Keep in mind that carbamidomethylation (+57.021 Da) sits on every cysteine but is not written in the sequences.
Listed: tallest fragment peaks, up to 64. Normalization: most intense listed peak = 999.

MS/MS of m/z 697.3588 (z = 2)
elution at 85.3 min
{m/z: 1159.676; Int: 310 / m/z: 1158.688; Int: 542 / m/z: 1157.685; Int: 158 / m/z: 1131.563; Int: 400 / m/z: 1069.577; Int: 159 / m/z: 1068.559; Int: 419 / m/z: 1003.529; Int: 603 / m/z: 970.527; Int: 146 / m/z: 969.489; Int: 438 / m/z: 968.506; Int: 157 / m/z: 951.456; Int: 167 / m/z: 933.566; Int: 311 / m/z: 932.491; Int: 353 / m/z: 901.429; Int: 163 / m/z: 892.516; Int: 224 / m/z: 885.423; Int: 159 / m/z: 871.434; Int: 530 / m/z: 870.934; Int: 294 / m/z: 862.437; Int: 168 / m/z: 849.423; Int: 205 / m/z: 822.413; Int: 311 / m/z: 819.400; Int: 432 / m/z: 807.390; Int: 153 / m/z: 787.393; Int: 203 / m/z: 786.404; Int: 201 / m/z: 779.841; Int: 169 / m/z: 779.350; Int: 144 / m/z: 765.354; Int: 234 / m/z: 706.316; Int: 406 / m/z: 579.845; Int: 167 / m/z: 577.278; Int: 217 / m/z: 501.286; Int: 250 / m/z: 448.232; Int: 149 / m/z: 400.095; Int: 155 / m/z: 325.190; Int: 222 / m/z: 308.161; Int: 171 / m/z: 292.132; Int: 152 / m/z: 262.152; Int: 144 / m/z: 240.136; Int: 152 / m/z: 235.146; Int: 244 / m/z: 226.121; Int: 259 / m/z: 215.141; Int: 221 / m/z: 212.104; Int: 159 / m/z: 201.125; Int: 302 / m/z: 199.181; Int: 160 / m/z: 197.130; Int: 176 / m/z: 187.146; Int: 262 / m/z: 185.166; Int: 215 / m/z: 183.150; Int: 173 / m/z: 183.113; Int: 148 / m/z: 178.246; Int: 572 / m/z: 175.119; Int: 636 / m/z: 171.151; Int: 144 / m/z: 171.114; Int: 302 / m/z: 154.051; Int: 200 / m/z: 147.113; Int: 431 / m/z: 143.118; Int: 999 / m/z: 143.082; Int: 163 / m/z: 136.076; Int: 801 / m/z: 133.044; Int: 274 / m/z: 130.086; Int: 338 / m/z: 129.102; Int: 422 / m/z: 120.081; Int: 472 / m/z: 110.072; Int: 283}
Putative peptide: VYQALLEEWSR [secure]
Calculated mass: 1392.7038 Da
Mass error: -0.5 ppm
Share of listed intensity explained: 24%
Bond coverage: 9 of 10
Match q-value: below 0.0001
Protein match: Selenocysteine-specific elongation factor (selB, Q46455)
Species: Moorella thermoacetica
Fragment annotation:
{m/z: 1159.676; Int: 310 = n/a / m/z: 1158.688; Int: 542 = n/a / m/z: 1157.685; Int: 158 = n/a / m/z: 1131.563; Int: 400 = y_9 / m/z: 1069.577; Int: 159 = n/a / m/z: 1068.559; Int: 419 = n/a / m/z: 1003.529; Int: 603 = y_8 / m/z: 970.527; Int: 146 = n/a / m/z: 969.489; Int: 438 = n/a / m/z: 968.506; Int: 157 = n/a / m/z: 951.456; Int: 167 = n/a / m/z: 933.566; Int: 311 = n/a / m/z: 932.491; Int: 353 = y_7 / m/z: 901.429; Int: 163 = n/a / m/z: 892.516; Int: 224 = n/a / m/z: 885.423; Int: 159 = n/a / m/z: 871.434; Int: 530 = n/a / m/z: 870.934; Int: 294 = n/a / m/z: 862.437; Int: 168 = n/a / m/z: 849.423; Int: 205 = n/a / m/z: 822.413; Int: 311 = n/a / m/z: 819.400; Int: 432 = y_6 / m/z: 807.390; Int: 153 = n/a / m/z: 787.393; Int: 203 = n/a / m/z: 786.404; Int: 201 = n/a / m/z: 779.841; Int: 169 = n/a / m/z: 779.350; Int: 144 = n/a / m/z: 765.354; Int: 234 = n/a / m/z: 706.316; Int: 406 = y_5 / m/z: 579.845; Int: 167 = n/a / m/z: 577.278; Int: 217 = y_4 / m/z: 501.286; Int: 250 = n/a / m/z: 448.232; Int: 149 = y_3 / m/z: 400.095; Int: 155 = n/a / m/z: 325.190; Int: 222 = n/a / m/z: 308.161; Int: 171 = n/a / m/z: 292.132; Int: 152 = n/a / m/z: 262.152; Int: 144 = y_2 / m/z: 240.136; Int: 152 = n/a / m/z: 235.146; Int: 244 = a_2 / m/z: 226.121; Int: 259 = n/a / m/z: 215.141; Int: 221 = n/a / m/z: 212.104; Int: 159 = n/a / m/z: 201.125; Int: 302 = n/a / m/z: 199.181; Int: 160 = n/a / m/z: 197.130; Int: 176 = n/a / m/z: 187.146; Int: 262 = n/a / m/z: 185.166; Int: 215 = n/a / m/z: 183.150; Int: 173 = n/a / m/z: 183.113; Int: 148 = n/a / m/z: 178.246; Int: 572 = n/a / m/z: 175.119; Int: 636 = y_1 / m/z: 171.151; Int: 144 = n/a / m/z: 171.114; Int: 302 = n/a / m/z: 154.051; Int: 200 = n/a / m/z: 147.113; Int: 431 = n/a / m/z: 143.118; Int: 999 = n/a / m/z: 143.082; Int: 163 = n/a / m/z: 136.076; Int: 801 = immonium Y / m/z: 133.044; Int: 274 = n/a / m/z: 130.086; Int: 338 = n/a / m/z: 129.102; Int: 422 = n/a / m/z: 120.081; Int: 472 = n/a / m/z: 110.072; Int: 283 = n/a}

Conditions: Origin (species): Moorella thermoacetica ATCC 39073. Sample details: strain: ATCC 39073. Enzyme used for proteolysis: trypsin. Instrument: Orbitrap Fusion Lumos (fragmentation by HCD).